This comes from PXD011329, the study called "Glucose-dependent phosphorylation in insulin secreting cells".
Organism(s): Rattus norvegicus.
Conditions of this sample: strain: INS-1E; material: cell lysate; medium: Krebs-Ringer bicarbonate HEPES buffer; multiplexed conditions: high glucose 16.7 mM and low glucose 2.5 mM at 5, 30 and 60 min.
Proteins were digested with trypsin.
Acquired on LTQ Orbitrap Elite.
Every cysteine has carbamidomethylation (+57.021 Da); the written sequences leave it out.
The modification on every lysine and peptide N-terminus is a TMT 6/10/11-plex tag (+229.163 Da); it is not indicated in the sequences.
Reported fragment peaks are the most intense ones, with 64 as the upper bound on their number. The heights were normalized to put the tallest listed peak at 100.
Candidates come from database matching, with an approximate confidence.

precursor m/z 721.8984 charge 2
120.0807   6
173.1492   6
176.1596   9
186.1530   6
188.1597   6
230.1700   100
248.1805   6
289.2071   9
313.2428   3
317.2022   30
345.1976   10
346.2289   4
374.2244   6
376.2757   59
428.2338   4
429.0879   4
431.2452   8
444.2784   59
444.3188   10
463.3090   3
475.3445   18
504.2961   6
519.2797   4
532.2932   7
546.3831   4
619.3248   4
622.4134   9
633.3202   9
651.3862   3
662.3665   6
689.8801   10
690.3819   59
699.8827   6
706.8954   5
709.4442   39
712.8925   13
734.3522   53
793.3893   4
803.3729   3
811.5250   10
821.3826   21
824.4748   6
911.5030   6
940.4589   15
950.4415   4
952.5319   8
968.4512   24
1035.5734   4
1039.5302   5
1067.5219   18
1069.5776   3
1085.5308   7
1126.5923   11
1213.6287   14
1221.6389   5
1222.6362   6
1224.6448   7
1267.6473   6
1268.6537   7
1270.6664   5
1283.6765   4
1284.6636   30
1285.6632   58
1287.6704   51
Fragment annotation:
mz,ion
376.2757,y1+
475.3445,y2+
622.4134,y3+
709.4442,y4+
824.4748,y5+
911.5030,y6+
1069.5776,y8+
1126.5923,y9+
317.2022,b1+
374.2244,b2+
431.2452,b3+
532.2932,b4+
619.3248,b5+
734.3522,b6+
821.3826,b7+
968.4512,b8+
1067.5219,b9+
803.3729,b7-H2O+
950.4415,b8-H2O+
289.2071,a1+
346.2289,a2+
504.2961,a4+
793.3893,a7+
940.4589,a8+
1039.5302,a9+
712.8925,p-H2O++
120.0807,immonium F
230.1700,tag ion
Top candidate: SGGTSDSFVK
Estimated confidence: almost certain
Molecular formula: C57[13C]8H105N13[15N]2O21 | Calculated mass: 1441.7819 Da | Precursor error: +0.3 ppm | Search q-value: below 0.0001 | From protein: Synaptotagmin-like protein 4 (Sytl4, Q8VHQ7) | Residues: 544-553 | Species: Rattus norvegicus | Precursor neutral mass: 1441.782 Da | Order taken from the database: none